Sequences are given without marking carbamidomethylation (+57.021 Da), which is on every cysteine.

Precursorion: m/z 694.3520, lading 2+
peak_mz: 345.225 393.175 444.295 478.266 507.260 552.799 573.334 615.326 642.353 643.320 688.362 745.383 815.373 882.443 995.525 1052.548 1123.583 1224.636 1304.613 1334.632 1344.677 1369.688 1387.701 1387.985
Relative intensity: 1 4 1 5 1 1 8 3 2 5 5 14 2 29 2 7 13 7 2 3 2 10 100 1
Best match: YTAGIHGN[Deamidated]EVLGR
P(correct): 99%
PTMs: deamidation on N8
Monoisotopic mass: 1386.6892 Da
Mass error: +0.2 ppm
Explained intensity: 89%
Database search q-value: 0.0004
Protein: Adipocyte enhancer-binding protein 1 (AEBP1, Q8IUX7)
Taxon: Homo sapiens
Ions assigned:
mz,ion
345.225,y3
393.175,b4
444.295,y4
573.334,y5
615.326,a6
643.320,b6
688.362,y6
745.383,y7
815.373,b8
882.443,y8
995.525,y9
1052.548,y10
1123.583,y11
1224.636,y12
1387.701,parent

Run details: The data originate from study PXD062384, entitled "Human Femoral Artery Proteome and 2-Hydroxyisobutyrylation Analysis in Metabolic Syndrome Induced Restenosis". The sample was obtained from Homo sapiens. Cleavage enzyme: trypsin. Acquisition instrument: timsTOF Pro. Fragment peaks have been charge-reduced to 1+ wherever their charge could be determined.